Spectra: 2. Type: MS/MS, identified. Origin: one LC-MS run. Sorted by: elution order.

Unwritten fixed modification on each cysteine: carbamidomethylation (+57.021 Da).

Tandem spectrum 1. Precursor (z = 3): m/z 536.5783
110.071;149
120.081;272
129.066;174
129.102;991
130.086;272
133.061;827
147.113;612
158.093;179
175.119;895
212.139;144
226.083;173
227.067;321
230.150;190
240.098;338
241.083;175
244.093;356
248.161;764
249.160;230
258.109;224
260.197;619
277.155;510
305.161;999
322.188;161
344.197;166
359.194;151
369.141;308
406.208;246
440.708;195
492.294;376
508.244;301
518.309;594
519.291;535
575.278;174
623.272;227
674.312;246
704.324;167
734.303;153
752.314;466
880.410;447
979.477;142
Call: DQQEQVKEDMETK (prob. 99%)
Elemental formula: C64H106N18O28S | Calculated monoisotopic mass: 1606.7145 Da
Marked peaks:
110.071;149 <?>
120.081;272 <?>
129.066;174 <?>
129.102;991 <y1-H2O>
130.086;272 <y1-NH3>
133.061;827 <?>
147.113;612 <y1>
158.093;179 <?>
175.119;895 <?>
212.139;144 <?>
226.083;173 <b2-H2O>
227.067;321 <b2-NH3>
230.150;190 <y2-H2O>
240.098;338 <?>
241.083;175 <?>
244.093;356 <b2>
248.161;764 <y2>
249.160;230 <?>
258.109;224 <?>
260.197;619 <?>
277.155;510 <?>
305.161;999 <?>
322.188;161 <?>
344.197;166 <?>
359.194;151 <y3-H2O>
369.141;308 <?>
406.208;246 <?>
440.708;195 <y7++>
492.294;376 <?>
508.244;301 <y4>
518.309;594 <?>
519.291;535 <?>
575.278;174 <?>
623.272;227 <y5>
674.312;246 <y11-NH3++>
704.324;167 <?>
734.303;153 <y6-H2O>
752.314;466 <y6>
880.410;447 <y7>
979.477;142 <y8>

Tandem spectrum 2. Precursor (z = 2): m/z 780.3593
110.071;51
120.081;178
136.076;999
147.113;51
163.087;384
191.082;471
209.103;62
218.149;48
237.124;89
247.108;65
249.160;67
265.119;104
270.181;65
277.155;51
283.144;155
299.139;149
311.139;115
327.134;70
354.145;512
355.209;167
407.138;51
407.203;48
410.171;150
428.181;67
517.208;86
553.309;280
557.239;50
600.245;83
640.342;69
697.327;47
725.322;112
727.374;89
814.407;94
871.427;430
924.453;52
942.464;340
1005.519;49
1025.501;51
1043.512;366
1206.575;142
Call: [+43.0058]-FYYTAGSSSPTHAK (prob. 99%)
Elemental formula: C70H98N18O23 | Calculated monoisotopic mass: 1558.7052 Da | Taxon: Homo sapiens
Marked peaks:
110.071;51 <H immonium>
120.081;178 <F immonium>
136.076;999 <Y immonium>
147.113;51 <y1>
163.087;384 <a1>
191.082;471 <b1>
209.103;62 <int. HA>
218.149;48 <y2>
237.124;89 <int. YT-CO>
247.108;65 <int. YT-H2O>
249.160;67 <?>
265.119;104 <int. YT>
270.181;65 <?>
277.155;51 <?>
283.144;155 <?>
299.139;149 <int. YY-CO>
311.139;115 <?>
327.134;70 <int. YY>
354.145;512 <b2>
355.209;167 <y3>
407.138;51 <?>
407.203;48 <int. PTHA>
410.171;150 <int. YYT-H2O>
428.181;67 <int. YYT>
517.208;86 <b3>
553.309;280 <y5>
557.239;50 <?>
600.245;83 <b4-H2O>
640.342;69 <y6>
697.327;47 <?>
725.322;112 <?>
727.374;89 <y7>
814.407;94 <y8>
871.427;430 <y9>
924.453;52 <y10-H2O>
942.464;340 <y10>
1005.519;49 <?>
1025.501;51 <y11-H2O>
1043.512;366 <y11>
1206.575;142 <y12>

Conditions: Species sampled: Homo sapiens. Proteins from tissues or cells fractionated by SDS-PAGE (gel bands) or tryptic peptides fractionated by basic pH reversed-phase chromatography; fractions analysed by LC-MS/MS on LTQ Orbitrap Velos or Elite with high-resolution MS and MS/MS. For digestion, trypsin was used. Fragmentation: HCD.